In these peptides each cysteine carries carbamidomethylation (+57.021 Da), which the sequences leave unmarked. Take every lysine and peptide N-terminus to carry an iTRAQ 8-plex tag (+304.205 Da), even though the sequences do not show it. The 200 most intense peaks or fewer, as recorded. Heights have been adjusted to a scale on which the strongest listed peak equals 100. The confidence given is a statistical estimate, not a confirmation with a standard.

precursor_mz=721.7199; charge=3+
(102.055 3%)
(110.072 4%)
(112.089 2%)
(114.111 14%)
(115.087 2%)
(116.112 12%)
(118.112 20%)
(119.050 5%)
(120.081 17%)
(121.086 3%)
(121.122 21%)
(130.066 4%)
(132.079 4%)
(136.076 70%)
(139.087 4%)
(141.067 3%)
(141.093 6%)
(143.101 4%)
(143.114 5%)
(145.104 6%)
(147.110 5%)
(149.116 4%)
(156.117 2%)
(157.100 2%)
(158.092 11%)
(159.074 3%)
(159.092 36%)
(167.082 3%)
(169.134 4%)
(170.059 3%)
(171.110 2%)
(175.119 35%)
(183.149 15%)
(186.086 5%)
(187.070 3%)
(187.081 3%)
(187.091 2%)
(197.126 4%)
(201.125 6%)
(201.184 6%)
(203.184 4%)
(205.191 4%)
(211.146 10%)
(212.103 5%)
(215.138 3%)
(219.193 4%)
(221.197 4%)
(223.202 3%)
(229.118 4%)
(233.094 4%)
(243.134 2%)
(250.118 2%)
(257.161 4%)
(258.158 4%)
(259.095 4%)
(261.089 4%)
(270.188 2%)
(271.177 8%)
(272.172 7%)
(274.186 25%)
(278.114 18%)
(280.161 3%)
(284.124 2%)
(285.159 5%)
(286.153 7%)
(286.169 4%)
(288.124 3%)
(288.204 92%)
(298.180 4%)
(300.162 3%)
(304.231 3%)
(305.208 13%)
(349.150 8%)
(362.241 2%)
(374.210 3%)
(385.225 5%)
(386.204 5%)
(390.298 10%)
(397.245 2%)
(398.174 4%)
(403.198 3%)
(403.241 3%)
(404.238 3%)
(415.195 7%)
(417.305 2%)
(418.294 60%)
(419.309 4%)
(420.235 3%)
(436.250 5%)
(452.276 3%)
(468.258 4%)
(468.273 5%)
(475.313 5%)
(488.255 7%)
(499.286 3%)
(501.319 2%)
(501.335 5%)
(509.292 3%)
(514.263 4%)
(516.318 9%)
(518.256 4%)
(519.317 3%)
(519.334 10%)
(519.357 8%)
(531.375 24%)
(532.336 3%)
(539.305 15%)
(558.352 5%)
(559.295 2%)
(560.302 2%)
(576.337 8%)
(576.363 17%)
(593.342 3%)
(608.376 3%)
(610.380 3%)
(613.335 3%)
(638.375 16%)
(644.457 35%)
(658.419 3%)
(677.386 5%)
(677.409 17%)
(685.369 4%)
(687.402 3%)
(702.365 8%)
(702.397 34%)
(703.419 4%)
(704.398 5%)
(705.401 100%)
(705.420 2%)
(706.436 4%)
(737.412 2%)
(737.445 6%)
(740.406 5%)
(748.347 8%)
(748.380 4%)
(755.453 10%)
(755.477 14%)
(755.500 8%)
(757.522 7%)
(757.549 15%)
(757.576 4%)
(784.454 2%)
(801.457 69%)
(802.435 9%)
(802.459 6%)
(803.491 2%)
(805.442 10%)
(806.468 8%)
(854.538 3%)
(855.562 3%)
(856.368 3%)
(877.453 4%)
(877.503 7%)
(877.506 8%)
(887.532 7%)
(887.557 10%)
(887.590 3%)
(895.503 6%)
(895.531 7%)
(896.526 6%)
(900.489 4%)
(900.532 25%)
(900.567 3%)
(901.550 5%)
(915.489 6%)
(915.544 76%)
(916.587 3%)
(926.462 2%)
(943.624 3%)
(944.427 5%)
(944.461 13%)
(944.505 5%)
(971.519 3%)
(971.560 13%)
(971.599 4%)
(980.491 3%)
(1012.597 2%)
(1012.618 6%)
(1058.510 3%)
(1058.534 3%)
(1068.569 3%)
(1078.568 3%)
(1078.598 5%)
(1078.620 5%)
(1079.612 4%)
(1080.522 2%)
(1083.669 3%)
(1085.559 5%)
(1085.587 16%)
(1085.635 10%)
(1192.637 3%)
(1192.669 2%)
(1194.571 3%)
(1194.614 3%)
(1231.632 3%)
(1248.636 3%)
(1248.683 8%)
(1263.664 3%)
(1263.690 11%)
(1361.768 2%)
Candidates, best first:
1) IWRPPMYQRDDIIR [fairly confident]
Modifications: only the fixed ones
Molecular formula: C91[13C]7H155N28[15N]O24S
Theoretical neutral mass: 2162.1726 Da
Share of listed intensity explained: 26%
Cleavages seen: 7 of 13
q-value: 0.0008
Source protein: RING-type E3 ubiquitin transferase (RC3H2, A0ABI7XCV3)
Organism: Felis catus
Measured neutral mass: 2162.138 Da
Assignments:
| m/z | ion |
|---|---|
| 175.119 | y(1) |
| 288.204 | y(2) |
| 516.318 | y(4) |
| 915.489 | y(7) |
| 1078.568 | y(8) |
| 702.365 | y(11)++ |
| 418.294 | b(1) |
| 1085.635 | b(6) |
| 1248.683 | b(7) |
| 158.092 | y(1)-NH3 |
| 271.177 | y(2)-NH3 |
| 499.286 | y(4)-NH3 |
| 613.335 | y(5)-H2O |
| 385.225 | y(6)-H2O++ |
| 390.298 | a(1) |
| 112.089 | imm R-NH3 |
| 136.076 | imm Y |
| 159.092 | imm W |
| 114.111 | tag reporter |
| 116.112 | tag reporter |
| 118.112 | tag reporter |
| 121.122 | tag reporter |

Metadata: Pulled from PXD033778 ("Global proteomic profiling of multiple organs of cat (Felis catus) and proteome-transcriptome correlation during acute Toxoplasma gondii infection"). Taxon: Felis catus. Recorded for this sample: time: 7 days post-infection. The peptides result from digestion with trypsin. Measured on TripleTOF 5600.